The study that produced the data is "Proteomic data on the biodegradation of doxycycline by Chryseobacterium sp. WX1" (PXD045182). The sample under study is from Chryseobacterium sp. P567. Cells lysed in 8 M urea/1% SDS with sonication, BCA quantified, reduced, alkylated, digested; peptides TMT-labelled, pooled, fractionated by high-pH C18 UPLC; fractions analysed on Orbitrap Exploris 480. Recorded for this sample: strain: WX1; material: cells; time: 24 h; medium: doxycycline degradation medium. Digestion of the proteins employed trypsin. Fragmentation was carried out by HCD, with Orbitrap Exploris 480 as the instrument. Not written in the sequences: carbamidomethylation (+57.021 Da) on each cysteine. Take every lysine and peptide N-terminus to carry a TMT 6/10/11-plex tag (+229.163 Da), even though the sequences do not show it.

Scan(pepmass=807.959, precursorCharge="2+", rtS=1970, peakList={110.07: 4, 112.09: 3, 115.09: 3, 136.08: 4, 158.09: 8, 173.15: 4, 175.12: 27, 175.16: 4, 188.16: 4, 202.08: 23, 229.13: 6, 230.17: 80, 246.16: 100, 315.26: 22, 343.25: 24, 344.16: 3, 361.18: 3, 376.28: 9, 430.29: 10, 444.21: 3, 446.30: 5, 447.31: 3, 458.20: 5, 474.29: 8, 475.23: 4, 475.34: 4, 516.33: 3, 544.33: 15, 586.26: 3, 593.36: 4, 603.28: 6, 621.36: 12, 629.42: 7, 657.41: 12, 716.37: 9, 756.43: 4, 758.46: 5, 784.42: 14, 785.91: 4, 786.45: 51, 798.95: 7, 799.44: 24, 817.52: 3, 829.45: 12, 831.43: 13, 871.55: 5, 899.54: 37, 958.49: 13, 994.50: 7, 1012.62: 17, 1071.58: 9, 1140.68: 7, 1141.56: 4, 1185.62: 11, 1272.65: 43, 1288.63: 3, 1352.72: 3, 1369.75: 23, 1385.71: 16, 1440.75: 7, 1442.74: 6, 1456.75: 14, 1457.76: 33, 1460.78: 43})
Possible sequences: {"ISNLEIIQNDAR": "high, 90%"}
Mods: only the fixed ones | Elemental formula: C66[13C]4H120N19[15N]O23 | Calculated mass: 1613.8940 Da | Bond coverage: 11 of 11 | Precursor neutral mass: 1613.903 Da | Specificity: one end was not made by the enzyme | Order taken from the database: none
Assigned peaks: 112.09 imm. R-17; 158.09 y1-17; 175.12 y1; 229.13 y2-17; 230.17 cleaved tag; 246.16 y2; 315.26 a1; 343.25 b1; 344.16 y3-17; 361.18 y3; 430.29 b2; 444.21 SNLE internal; 458.20 y4-17; 475.23 y4; 516.33 a3; 544.33 b3; 586.26 y5-17; 603.28 y5; 629.42 a4; 657.41 b4; 716.37 y6; 758.46 a5; 786.45 b5; 798.95 prec-18^2; 799.44 prec-17^2; 829.45 y7; 871.55 a6; 899.54 b6; 958.49 y8; 1012.62 b7; 1071.58 y9; 1140.68 b8; 1185.62 y10; 1272.65 y11; 1352.72 b10-17; 1369.75 b10